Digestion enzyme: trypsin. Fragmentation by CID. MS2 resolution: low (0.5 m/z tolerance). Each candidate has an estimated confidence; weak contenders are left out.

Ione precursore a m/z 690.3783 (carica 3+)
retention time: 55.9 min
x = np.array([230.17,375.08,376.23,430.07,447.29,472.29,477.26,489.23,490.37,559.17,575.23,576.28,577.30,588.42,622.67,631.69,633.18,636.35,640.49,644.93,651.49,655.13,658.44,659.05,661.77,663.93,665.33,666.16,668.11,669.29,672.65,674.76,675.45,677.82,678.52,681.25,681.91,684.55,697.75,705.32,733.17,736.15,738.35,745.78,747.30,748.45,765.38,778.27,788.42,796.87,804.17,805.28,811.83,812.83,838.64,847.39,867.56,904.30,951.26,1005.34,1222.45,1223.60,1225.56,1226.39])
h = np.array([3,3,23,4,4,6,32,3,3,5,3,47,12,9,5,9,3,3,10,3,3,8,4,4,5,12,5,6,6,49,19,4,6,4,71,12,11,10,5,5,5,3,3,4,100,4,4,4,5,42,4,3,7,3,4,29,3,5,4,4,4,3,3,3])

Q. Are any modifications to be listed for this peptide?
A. Reportable modification: yes; a TMT 6/10/11-plex tag on the N-terminus and a TMT 6/10/11-plex tag on K15.

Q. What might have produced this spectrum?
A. (tmt)-TVVTMDESTSNVVTK(tmt)
Probability: 0.99

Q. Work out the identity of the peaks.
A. 376.23: y1, 477.26: y2, 576.28: y3, 675.45: y4, 489.23: y7 2+, 1005.34: b7, 640.49: b10 2+, 697.75: b11 2+, 747.30: b12 2+, 796.87: b13 2+, 847.39: b14 2+, 631.69: b10-H2O 2+, 588.42: b9-H2O 2+ or y9-H2O 2+, 684.55: precursor-H2O 3+, 577.30: y3 M+1

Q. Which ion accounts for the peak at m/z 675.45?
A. Identity of m/z 675.45: y4 - the last 4 residues (VVTK), charge 1+.

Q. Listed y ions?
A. y1, y2, y3, y4 and y7.

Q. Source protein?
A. Protein piccolo (Pclo, Q9QYX7), residues 2836 to 2850.